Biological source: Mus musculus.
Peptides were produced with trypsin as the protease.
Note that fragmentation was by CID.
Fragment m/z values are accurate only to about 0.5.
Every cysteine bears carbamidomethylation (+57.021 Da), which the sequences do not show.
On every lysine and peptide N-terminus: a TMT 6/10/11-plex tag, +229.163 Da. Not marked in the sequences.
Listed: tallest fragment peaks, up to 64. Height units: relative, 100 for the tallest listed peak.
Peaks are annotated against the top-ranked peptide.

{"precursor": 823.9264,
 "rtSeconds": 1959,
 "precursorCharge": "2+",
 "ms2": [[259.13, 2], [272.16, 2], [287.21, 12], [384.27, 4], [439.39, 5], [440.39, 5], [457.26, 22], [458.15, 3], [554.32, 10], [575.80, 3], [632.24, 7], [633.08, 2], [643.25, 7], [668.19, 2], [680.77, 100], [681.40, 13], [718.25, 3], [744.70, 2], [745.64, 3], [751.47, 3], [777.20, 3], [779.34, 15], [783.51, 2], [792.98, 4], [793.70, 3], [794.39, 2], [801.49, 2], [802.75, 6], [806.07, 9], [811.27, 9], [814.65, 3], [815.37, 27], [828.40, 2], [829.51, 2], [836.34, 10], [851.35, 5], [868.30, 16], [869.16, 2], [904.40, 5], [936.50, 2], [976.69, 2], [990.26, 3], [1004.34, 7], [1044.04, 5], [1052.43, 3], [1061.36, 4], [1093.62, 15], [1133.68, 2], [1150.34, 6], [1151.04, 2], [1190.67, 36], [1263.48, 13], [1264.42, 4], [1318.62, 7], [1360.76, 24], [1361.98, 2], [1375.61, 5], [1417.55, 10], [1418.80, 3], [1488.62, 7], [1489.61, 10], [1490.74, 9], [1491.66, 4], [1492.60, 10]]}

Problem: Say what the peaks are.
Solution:
272.16 y2 +PR
457.26 y4 +QG
643.25 y6 +GE
811.27 y8 +PA
868.30 y9 +G
1093.62 y11 +PQ
575.80 y12²⁺ +G
1263.48 y13 +P[+15.9949]
632.24 y13²⁺
1360.76 y14 +P
680.77 y14²⁺
287.21 b1 +G
384.27 b2 +P
554.32 b4 +P[+15.9949]G
779.34 b6 +PQ
836.34 b7 +G
1004.34 b9 +PA
1061.36 b10 +G
1190.67 b11 +E
1318.62 b12 +Q
1375.61 b13 +G
794.39 y8-NH3
851.35 y9-NH3
259.13 a1
751.47 a6
458.15 y4 13C
869.16 y9 13C
1264.42 y13 13C

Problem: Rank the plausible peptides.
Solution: GPP[+15.9949]GPQGPAGEQGPR (90%)